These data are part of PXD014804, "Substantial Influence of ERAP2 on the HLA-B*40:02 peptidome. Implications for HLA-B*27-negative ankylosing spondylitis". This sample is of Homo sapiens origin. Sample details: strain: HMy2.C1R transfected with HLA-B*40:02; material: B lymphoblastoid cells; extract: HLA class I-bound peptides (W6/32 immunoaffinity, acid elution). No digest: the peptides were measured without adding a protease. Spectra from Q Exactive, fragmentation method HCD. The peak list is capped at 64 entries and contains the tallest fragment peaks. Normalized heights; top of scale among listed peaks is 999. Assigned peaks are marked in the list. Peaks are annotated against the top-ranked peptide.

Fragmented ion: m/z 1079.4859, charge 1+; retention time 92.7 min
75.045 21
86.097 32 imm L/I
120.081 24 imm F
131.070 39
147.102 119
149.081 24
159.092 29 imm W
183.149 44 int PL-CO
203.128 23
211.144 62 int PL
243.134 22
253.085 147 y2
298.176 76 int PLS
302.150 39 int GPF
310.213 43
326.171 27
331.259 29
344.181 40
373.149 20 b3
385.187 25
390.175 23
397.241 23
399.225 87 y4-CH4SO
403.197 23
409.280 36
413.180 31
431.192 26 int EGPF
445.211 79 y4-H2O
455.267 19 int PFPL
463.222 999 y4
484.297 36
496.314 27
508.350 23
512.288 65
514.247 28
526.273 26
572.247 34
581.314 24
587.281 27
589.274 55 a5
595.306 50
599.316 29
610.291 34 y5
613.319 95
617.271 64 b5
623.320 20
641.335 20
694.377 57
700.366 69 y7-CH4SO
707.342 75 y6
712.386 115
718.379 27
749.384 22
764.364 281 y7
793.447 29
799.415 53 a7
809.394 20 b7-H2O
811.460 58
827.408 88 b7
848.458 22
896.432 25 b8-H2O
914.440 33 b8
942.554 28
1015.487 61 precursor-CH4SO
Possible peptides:
1. WEGPFPLSM[+15.9949], probability 99%
Formula: C51H70N10O14S
Intensity explained: 64%
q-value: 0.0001
Species: Homo sapiens
Precursor neutral mass: 1078.479 Da
Stretches of unproven order: W1-E2, P6-L7